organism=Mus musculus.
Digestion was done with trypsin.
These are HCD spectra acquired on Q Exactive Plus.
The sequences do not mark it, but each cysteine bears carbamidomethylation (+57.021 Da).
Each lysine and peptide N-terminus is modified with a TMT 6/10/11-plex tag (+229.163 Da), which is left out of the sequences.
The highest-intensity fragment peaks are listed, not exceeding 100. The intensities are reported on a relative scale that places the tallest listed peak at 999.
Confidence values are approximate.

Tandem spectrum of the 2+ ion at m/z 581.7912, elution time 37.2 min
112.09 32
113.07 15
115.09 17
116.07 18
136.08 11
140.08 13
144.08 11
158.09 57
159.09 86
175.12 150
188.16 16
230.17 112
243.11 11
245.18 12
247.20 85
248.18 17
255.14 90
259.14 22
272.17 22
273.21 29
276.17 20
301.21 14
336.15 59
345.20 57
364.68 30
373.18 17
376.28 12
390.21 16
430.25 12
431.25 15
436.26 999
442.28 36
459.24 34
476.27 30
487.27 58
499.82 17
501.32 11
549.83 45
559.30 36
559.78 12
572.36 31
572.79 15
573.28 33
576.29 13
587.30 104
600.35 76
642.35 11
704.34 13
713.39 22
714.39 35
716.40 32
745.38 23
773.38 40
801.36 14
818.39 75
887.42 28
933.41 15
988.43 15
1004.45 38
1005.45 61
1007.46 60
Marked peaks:
175.12: y1 +R
276.17: y2 +T
390.21: y3 +N
576.29: y4 +W
704.34: y5 +Q
818.39: y6 +N
345.20: b1 +D
459.24: b2 +N
587.30: b3 +Q
773.38: b4 +W
887.42: b5 +N
158.09: y1-NH3
259.14: y2-NH3
373.18: y3-NH3
801.36: y6-NH3
431.25: a2
559.30: a3
745.38: a4
572.79: parent-H2O²⁺
573.28: parent-NH3²⁺
112.09: imm(R-NH3)
159.09: imm(W)
230.17: intact tag
ID: DNQWNTR, 0.99
Elemental formula: C46[13C]4H76N15[15N]O16; Precursor mass error: -4.4 ppm; Explained intensity: 33%; Bond coverage: 6 of 6; Order not shown by the fragments: none